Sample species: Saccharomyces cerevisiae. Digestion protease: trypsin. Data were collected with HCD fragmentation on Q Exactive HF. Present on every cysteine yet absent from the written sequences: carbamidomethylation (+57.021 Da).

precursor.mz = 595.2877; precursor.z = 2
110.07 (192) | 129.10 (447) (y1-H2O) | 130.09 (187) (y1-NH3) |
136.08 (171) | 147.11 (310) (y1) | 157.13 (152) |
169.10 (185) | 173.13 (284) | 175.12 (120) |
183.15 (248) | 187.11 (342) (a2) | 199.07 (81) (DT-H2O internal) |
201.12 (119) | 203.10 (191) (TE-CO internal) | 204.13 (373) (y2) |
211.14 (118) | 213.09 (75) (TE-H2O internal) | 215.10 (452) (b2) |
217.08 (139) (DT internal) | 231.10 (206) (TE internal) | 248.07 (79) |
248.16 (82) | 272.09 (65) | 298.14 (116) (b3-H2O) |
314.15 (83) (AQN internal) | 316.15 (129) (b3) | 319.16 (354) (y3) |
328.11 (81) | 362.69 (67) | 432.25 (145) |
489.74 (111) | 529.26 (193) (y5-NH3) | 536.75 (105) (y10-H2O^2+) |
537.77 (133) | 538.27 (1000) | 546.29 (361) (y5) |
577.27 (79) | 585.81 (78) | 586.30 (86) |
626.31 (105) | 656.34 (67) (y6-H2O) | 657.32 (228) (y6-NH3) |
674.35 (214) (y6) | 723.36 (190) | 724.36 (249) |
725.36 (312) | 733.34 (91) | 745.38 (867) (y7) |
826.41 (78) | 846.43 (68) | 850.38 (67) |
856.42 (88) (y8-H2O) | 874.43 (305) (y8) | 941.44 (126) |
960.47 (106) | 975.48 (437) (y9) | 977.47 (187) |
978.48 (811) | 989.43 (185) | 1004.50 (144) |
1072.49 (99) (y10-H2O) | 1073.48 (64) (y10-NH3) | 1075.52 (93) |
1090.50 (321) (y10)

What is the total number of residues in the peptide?
Its length is 11 residues.

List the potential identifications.
VDTEAQNIDGK
Posterior probability: 99%

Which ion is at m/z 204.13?
m/z: 204.13 | Ion: y2 | Description: the last 2 residues (GK), charge 1+